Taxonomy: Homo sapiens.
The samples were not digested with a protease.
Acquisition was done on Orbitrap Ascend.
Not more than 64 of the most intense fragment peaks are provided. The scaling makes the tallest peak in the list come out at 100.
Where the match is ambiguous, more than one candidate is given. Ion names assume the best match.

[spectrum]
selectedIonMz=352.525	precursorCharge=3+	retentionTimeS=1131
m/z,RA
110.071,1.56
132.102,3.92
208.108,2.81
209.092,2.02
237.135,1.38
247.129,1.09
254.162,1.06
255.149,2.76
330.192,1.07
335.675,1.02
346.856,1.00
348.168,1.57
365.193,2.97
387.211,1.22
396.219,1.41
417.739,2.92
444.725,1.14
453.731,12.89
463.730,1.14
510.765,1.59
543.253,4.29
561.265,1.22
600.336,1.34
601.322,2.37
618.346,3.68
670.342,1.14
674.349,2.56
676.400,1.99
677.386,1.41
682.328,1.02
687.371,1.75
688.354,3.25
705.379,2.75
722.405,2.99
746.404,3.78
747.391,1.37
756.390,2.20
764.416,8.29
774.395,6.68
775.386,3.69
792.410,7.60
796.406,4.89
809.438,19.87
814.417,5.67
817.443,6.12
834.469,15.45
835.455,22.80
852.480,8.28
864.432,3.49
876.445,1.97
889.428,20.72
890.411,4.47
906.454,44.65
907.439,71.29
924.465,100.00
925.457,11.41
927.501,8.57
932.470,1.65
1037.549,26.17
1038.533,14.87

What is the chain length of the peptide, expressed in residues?
Residues: 9.

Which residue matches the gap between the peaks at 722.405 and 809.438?
Spacing 87.033 -> serine (S), residue mass 87.032.

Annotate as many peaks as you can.
132.10 y1 +L, 247.13 y2 +D, 674.35 y6, 927.50 y8 +PR, 722.41 b6, 809.44 b7 +S, 924.47 b8 +D, 208.11 b2-H2O, 209.09 b2-NH3, 365.19 b3-NH3, 618.35 b5-NH3, 705.38 b6-NH3, 792.41 b7-NH3, 396.22 b7-H2O²⁺, 906.45 b8-H2O, 907.44 b8-NH3, 453.73 b8-H2O²⁺, 254.16 internal PR, 543.25 internal PRSSD

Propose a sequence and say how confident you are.
QPRPRSSDL - 99%

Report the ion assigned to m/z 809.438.
m/z 809.438 = b7; the first 7 residues (QPRPRSS), charge 1+.

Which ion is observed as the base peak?
The peak at m/z 924.465 is assigned to b8, which represents the first 8 residues (QPRPRSSD), charge 1+.

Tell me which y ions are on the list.
y1, y2, y6 and y8.

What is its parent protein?
Serine/threonine-protein kinase SIK1 (SIK1, P57059), residues 361 to 369.